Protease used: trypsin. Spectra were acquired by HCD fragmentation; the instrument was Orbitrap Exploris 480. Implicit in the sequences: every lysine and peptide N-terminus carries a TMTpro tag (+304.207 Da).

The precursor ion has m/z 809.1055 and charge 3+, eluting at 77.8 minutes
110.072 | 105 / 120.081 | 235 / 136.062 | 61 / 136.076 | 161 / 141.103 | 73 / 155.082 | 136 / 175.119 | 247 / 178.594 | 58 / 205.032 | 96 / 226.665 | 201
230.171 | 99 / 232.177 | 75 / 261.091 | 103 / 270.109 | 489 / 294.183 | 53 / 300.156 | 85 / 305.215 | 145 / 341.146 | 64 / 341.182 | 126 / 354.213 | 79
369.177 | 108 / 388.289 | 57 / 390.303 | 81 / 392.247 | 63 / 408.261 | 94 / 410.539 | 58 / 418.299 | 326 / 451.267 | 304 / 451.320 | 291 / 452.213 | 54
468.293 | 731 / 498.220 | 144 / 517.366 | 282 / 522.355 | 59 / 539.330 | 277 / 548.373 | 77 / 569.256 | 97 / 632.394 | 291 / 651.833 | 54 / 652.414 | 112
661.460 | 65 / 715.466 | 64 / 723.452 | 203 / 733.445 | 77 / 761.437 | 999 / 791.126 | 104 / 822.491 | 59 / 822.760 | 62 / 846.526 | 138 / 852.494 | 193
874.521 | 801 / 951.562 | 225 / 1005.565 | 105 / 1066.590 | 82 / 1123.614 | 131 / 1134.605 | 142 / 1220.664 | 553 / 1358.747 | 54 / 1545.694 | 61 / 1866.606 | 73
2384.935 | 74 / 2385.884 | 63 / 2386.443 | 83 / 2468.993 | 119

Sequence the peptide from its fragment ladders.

The uncharged mass of the precursor at m/z 809.1055 (3+) is 2424.295 Da.

y series | from C-terminus | start H2O + H+ (19.018):
y1 175.119: +156.101 = R
y ion 468.293: +293.174 = a gap (could be H + R, in either order)
y ion 539.330: +71.037 = A
y ion 652.414: +113.084 = L/I
y ion 723.452: +71.038 = A
y ion 852.494: +129.042 = E
y ion 951.562: +99.068 = V
y ion 1066.590: +115.028 = D
y ion 1123.614: +57.024 = G
y ion 1220.664: +97.050 = P
The whole peptide (MH+) lies 1204.64 above the last y ion, matching a gap (residues unknown)

b series read N-terminus first; origin at a proton (1.007):
b1 418.299: +417.292 = L/I with the terminal +304.21
b2 517.366: +99.067 = V
b3 632.394: +115.028 = D
b4 761.437: +129.043 = E
b5 874.521: +113.084 = L/I
b6 1005.565: +131.044 = M
b7 1134.605: +129.040 = E

From b 1134.605, y 1220.664 and the neutral mass: 71.04 = A

That gives LVDELMEAPGDVEALA[293.174]R; these steps do not settle the rest. L is written for L/I.

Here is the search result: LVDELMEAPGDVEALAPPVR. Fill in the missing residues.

PPV accounts for the 293.174 gap (calc. 293.174).
Total: 2424.290 Da calculated, 2424.295 Da from the precursor.

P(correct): 0.99
Ions assigned: internal PG = 155.082, y1 = 175.119, internal ME = 261.091, internal PGD = 270.109, internal PPV = 294.183, internal VEA = 300.156, whole tag = 305.215, internal APGD = 341.146, y3-NH3 = 354.213, internal PGDV = 369.177, a1 = 390.303, b1 = 418.299, y4-NH3 = 451.267, y4 = 468.293, internal PGDVE = 498.220, b2 = 517.366, y5 = 539.330, internal PGDVEA = 569.256, b3 = 632.394, y6 = 652.414, y7 = 723.452, a4 = 733.445, b4 = 761.437, a5 = 846.526, y8 = 852.494, b5 = 874.521, y9 = 951.562, b6 = 1005.565, y10 = 1066.590, y11 = 1123.614, b7 = 1134.605, y12 = 1220.664